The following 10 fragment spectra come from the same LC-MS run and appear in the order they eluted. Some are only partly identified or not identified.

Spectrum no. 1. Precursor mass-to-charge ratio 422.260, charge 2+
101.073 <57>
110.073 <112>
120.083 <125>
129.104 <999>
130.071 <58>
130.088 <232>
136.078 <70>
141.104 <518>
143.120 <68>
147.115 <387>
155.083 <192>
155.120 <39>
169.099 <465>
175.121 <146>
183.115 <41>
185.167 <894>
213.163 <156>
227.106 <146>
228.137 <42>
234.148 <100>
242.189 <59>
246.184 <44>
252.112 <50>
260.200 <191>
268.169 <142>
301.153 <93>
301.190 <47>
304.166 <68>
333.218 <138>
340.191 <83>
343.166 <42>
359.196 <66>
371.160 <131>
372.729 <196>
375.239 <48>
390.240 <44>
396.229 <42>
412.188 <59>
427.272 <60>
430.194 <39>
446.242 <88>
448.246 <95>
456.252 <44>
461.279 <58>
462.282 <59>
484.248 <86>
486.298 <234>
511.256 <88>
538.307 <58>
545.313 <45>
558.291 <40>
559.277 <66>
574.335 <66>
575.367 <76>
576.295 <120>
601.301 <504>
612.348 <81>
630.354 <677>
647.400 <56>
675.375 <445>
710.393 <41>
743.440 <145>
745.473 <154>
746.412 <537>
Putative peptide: VIGSPEIK via the M+1 peak (secure, 99%)
PTMs: none; Calculated mass: 841.4909 Da; Share of listed intensity explained: 41%
Labelled peaks:
  129.104 y1-H2O
  130.088 y1-NH3
  147.115 y1
  185.167 a2
  213.163 b2
  242.189 a3
  260.200 y2
  340.191 int. PEI
  371.160 int. GSPE
  486.298 y4
  612.348 y6-H2O
  630.354 y6
  743.440 y7

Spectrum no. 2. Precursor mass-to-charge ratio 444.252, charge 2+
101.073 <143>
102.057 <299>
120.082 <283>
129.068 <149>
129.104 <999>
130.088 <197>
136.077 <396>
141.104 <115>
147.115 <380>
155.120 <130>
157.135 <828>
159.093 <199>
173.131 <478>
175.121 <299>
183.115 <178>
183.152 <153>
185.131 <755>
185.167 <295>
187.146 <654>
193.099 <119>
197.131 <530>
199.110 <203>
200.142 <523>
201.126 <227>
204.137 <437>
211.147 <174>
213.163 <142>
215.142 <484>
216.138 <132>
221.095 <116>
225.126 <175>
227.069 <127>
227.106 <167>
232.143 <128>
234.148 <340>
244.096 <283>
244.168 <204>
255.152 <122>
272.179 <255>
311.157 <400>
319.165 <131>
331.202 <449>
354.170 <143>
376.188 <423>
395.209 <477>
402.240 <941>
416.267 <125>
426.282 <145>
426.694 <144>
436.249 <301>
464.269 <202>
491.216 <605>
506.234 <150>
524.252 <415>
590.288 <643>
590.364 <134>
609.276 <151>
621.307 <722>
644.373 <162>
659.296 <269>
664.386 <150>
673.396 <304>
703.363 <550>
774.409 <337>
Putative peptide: LAIVDGN[Deamidated]GK (secure, 99%)
PTMs: deamidation on N7; Calculated mass: 886.4760 Da; Share of listed intensity explained: 28%
Labelled peaks:
  129.104 y1-H2O
  130.088 y1-NH3
  147.115 y1
  157.135 a2
  185.131 b2
  204.137 y2
  319.165 y3
  376.188 y4
  491.216 y5
  590.288 y6
  774.409 y8

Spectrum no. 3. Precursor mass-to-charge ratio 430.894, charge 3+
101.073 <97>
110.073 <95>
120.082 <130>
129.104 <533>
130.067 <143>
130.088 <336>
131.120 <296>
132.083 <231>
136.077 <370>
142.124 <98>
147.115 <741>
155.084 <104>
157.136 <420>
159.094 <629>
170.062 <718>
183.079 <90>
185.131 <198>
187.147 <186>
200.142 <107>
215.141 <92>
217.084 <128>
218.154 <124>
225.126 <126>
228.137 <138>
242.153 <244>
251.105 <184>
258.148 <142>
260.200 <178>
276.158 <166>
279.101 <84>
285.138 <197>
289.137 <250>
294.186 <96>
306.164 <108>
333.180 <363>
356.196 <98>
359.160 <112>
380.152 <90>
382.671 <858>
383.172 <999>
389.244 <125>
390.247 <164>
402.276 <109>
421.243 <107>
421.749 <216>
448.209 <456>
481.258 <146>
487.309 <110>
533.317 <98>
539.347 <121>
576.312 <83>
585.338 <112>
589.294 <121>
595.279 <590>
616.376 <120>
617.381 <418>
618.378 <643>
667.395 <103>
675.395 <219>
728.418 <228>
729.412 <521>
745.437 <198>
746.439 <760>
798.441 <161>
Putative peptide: ITDYMQHALAK (secure, 99%)
PTMs: none; Calculated mass: 1289.6438 Da; Share of listed intensity explained: 20%
Labelled peaks:
  101.073 imm(Q)
  110.073 imm(H)
  129.104 y1-H2O
  130.088 y1-NH3
  136.077 imm(Y)
  147.115 y1
  187.147 a2
  200.142 y2-H2O
  215.141 b2
  218.154 y2
  402.276 y4
  481.258 y8^2
  589.294 y10^2
  667.395 y6
  798.441 y7

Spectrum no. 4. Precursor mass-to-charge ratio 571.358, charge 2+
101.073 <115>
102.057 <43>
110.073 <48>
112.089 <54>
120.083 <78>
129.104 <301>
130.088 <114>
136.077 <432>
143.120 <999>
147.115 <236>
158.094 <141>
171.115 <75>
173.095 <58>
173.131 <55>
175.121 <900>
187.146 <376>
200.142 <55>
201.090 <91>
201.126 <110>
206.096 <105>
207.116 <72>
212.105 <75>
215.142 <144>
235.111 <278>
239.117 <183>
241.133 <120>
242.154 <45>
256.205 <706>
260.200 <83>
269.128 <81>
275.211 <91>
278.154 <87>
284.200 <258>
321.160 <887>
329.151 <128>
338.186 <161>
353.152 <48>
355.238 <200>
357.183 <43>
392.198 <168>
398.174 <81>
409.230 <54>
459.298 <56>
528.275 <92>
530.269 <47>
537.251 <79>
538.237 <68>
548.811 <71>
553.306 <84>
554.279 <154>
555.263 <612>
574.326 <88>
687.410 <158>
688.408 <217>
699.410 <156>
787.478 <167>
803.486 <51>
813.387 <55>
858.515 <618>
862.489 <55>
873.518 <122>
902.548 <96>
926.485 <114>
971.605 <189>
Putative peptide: [Carbamidomethyl]-ILAVGQLDKK (probable, 85%) / something else (outside chance, 15%)
PTMs: carbamidomethylation on the N-terminus; Calculated mass: 1140.6867 Da; Share of listed intensity explained: 37%
Labelled peaks:
  101.073 imm(Q)
  129.104 y1-H2O
  130.088 y1-NH3
  143.120 a1
  147.115 y1
  171.115 b1
  256.205 a2
  275.211 y2
  284.200 b2
  355.238 b3
  357.183 int. QLD
  688.408 y6
  787.478 y7
  858.515 y8
  971.605 y9

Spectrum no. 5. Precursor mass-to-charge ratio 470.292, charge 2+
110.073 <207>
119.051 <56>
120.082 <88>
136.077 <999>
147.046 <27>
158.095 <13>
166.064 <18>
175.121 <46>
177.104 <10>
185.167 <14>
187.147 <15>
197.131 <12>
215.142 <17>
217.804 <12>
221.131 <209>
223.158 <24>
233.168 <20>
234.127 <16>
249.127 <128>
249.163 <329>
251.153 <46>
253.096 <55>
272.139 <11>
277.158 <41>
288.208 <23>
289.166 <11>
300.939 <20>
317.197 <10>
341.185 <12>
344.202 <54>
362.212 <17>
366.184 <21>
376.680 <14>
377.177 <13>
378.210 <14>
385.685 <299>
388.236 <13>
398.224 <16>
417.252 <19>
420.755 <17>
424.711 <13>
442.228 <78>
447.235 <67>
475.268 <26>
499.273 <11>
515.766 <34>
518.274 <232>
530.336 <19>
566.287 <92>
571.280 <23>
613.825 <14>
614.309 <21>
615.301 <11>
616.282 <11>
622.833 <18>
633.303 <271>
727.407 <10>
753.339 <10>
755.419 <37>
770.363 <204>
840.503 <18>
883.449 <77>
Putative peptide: VLS[Dehydrated]QLELR (uncertain, 40%) / something else (uncertain, 60%)
Labelled peaks:
  158.095 y1-NH3
  175.121 y1
  185.167 a2
  288.208 y2
  417.252 y3
  420.755 y7^2
  530.336 y4
  840.503 y7

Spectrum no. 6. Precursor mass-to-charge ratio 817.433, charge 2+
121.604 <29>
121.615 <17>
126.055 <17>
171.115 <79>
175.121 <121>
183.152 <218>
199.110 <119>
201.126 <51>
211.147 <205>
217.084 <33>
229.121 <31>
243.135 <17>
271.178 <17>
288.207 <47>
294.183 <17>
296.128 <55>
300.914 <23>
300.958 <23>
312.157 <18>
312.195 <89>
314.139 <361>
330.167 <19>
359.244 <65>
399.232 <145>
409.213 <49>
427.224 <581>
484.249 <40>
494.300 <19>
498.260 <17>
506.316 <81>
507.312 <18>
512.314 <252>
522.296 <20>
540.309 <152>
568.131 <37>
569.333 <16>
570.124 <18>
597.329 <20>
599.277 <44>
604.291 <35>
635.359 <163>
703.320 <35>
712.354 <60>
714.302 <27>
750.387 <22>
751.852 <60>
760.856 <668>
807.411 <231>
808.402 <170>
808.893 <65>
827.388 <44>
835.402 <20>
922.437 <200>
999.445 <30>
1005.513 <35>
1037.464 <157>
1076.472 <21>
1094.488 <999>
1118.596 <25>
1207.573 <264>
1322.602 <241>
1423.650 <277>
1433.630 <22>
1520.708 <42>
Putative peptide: no confident match

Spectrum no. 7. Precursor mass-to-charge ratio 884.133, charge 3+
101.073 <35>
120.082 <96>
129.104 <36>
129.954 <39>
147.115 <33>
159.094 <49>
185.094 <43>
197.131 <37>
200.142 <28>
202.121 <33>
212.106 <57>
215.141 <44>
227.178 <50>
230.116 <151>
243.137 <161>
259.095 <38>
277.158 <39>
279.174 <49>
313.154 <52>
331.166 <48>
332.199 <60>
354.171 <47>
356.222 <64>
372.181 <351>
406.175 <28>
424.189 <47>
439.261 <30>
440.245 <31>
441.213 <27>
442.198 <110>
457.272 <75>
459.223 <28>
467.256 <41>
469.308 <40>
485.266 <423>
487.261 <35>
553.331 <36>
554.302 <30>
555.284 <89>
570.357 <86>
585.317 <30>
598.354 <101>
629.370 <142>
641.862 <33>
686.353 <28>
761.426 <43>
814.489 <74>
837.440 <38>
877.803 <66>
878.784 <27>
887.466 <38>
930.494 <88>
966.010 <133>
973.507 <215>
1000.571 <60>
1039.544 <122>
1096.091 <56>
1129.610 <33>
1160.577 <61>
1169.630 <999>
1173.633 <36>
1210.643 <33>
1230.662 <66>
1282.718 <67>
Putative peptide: QTTQLFASVDNTLTEWGKPTVNAK via the M+1 peak (secure, 99%)
PTMs: none; Calculated mass: 2648.3446 Da; Share of listed intensity explained: 35%
Labelled peaks:
  101.073 a1
  120.082 imm(F)
  129.104 y1-H2O
  147.115 y1
  159.094 imm(W)
  200.142 y2-H2O
  202.121 a2
  212.106 b2-H2O
  230.116 b2
  313.154 b3-H2O
  331.166 b3
  332.199 y3
  441.213 b4-H2O
  442.198 b4-NH3
  459.223 b4
  554.302 b5-H2O
  555.284 b5-NH3
  629.370 y6
  814.489 y8
  837.440 y15^2
  877.803 parent-H2O^3
  930.494 y17^2
  966.010 y18^2
  1000.571 y9
  1039.544 y19^2
  1096.091 y20^2
  1129.610 y10
  1210.643 y22^2
  1230.662 y11

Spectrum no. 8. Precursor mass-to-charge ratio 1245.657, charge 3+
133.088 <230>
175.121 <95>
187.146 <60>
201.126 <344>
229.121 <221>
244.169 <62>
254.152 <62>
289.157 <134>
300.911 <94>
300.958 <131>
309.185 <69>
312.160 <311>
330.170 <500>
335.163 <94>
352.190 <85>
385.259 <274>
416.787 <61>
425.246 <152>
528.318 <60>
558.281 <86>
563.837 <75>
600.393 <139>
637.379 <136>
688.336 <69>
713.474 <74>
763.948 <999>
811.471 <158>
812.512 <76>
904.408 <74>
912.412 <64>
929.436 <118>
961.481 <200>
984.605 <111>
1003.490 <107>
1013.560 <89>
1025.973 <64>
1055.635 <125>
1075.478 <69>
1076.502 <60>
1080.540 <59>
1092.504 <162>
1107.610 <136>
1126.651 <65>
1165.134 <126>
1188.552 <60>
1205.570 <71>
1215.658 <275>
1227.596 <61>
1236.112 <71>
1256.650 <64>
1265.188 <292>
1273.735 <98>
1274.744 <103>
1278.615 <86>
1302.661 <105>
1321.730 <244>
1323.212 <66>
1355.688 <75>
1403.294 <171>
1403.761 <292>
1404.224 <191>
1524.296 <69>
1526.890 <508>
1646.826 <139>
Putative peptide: DITLDENQYIVTDSTGQSNIPGVFAAGDVISKPLR via the M+1 peak (secure, 99%)
PTMs: none; Calculated mass: 3732.8846 Da; Share of listed intensity explained: 69%
Labelled peaks:
  175.121 y1
  201.126 a2
  229.121 b2
  254.152 int. PGV
  312.160 b3-H2O
  330.170 b3
  385.259 y3
  425.246 b4-H2O
  528.318 y10^2
  558.281 b5
  563.837 y11^2
  600.393 y5
  637.379 y12^2
  713.474 y6
  763.948 y15^2
  811.471 y16-H2O^2
  912.412 b8-NH3
  929.436 b8
  984.605 y9
  1013.560 y20^2
  1055.635 y10
  1075.478 b9-NH3
  1092.504 b9
  1107.610 y22^2
  1126.651 y11
  1165.134 y23^2
  1188.552 b10-NH3
  1205.570 b10
  1215.658 y24^2
  1256.650 y25-NH3^2
  1265.188 y25^2
  1273.735 y12
  1274.744 y12 isotope
  1321.730 y26^2
  1524.296 y29^2
  1526.890 y15

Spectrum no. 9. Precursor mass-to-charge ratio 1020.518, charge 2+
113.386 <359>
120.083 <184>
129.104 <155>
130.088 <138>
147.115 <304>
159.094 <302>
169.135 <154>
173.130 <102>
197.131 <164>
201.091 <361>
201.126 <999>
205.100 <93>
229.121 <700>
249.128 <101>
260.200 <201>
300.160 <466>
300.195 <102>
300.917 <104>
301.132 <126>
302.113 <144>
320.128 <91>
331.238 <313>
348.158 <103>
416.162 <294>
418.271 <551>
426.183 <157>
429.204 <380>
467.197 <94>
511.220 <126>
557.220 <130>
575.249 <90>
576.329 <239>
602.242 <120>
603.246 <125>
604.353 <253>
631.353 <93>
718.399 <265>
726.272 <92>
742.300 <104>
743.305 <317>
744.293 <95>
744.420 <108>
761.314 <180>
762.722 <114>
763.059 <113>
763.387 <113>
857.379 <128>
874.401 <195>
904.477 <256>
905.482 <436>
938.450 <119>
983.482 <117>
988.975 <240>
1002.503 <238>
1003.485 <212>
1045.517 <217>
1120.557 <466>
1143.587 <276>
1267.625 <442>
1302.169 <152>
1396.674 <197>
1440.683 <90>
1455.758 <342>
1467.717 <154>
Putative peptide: YSSFVPVSYFLTGSDIEK via the M+1 peak (uncertain, 40%) / something else (uncertain, 60%)
Labelled peaks:
  120.083 imm(F)
  129.104 y1-H2O
  130.088 y1-NH3
  147.115 y1
  320.128 b3-H2O
  467.197 b4-H2O
  1455.758 y13

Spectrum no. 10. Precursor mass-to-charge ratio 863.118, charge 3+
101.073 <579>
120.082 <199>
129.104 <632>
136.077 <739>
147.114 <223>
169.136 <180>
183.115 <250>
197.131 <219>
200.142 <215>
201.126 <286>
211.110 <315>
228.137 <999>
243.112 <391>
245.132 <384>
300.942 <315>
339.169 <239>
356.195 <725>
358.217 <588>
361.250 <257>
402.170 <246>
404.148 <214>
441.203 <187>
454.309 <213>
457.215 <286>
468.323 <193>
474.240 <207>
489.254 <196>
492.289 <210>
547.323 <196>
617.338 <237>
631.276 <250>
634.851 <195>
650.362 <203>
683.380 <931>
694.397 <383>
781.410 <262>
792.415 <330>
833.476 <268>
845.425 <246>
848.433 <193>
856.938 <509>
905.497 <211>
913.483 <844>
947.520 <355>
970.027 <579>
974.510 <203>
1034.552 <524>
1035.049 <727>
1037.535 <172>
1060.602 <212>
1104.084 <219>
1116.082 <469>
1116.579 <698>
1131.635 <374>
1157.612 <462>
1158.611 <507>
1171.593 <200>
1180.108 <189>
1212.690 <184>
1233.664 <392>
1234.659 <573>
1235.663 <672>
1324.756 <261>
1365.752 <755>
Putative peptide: LNQYELLESMPHAINPMLMTLK via the M+1 peak (secure, 99%)
PTMs: none; Calculated mass: 2585.3056 Da; Share of listed intensity explained: 61%
Labelled peaks:
  101.073 imm(Q)
  129.104 y1-H2O
  136.077 imm(Y)
  147.114 y1
  200.142 a2
  211.110 b2-NH3
  228.137 b2
  243.112 int. NQ
  245.132 int. ML
  339.169 b3-NH3
  356.195 b3
  361.250 y3
  492.289 y4
  631.276 b5-NH3
  634.851 y11^2
  683.380 y12^2
  792.415 y14^2
  833.476 y7
  848.433 y15-NH3^2
  856.938 y15^2
  913.483 y16^2
  947.520 y8
  970.027 y17^2
  1034.552 y18^2
  1035.049 y18^2 isotope
  1060.602 y9
  1116.082 y19^2
  1116.579 y19^2 isotope
  1131.635 y10
  1171.593 y20-NH3^2
  1180.108 y20^2
  1365.752 y12

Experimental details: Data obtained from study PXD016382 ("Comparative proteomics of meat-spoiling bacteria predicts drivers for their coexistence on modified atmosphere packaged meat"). Sample details: material: bacterial cells; medium: meat simulation medium; time: exponential growth phase. Digestion was done with trypsin. The instrument in this experiment was Q Exactive HF-X; ions were fragmented by HCD.